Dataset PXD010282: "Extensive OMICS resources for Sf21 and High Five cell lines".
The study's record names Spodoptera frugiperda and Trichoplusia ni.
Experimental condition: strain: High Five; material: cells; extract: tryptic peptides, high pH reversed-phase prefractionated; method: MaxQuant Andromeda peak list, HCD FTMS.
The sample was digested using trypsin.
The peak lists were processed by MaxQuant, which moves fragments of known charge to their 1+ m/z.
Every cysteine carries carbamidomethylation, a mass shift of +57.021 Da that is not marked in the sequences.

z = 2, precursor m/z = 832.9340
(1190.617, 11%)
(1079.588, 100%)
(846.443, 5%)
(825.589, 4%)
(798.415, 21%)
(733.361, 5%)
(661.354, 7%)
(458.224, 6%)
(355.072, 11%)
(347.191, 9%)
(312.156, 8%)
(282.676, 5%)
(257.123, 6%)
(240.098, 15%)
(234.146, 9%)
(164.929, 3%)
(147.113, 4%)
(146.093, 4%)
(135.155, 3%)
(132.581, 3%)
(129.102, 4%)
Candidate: LSEQQPALHNAELSK
Posterior probability: 0.90
Protein match: Sex-determining region Y protein (LOC113501360, A0A7E5WC57); Protein positions: 66-80; Organism: Trichoplusia ni; Neutral mass: 1663.853 Da
Ions assigned:
y1-18 129.102
y1 147.113
y2 234.146
b3-18 312.156
b4 458.224
y6 661.354
y7 798.415
y10 1079.588
y11-17 1190.617